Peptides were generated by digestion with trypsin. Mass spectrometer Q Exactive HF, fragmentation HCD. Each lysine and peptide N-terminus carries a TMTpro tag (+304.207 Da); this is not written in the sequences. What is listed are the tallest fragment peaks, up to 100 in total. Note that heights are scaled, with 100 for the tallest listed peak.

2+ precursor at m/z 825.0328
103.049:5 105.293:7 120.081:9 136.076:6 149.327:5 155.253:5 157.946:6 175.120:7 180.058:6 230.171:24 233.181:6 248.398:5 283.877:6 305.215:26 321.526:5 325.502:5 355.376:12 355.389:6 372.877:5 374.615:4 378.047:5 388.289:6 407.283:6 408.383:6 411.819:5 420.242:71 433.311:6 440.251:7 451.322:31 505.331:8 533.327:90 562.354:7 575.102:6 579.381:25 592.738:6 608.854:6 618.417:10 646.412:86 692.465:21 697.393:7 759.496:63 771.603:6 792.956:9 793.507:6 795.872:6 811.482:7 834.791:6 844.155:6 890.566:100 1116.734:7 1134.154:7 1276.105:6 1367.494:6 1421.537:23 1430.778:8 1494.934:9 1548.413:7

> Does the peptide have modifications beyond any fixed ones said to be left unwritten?
No.

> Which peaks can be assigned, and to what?
305.22 → intact tag
420.24 → b1
433.31 → y1-H2O
440.25 → internal PTIQ
451.32 → y1
505.33 → a2
533.33 → b2
562.35 → y2-NH3
579.38 → y2
618.42 → a3
646.41 → b3
692.47 → y3
759.50 → b4
793.51 → y4
890.57 → y5
1116.73 → y7

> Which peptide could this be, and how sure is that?
DLILPTIQK - 0.99

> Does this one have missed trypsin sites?
Zero missed sites.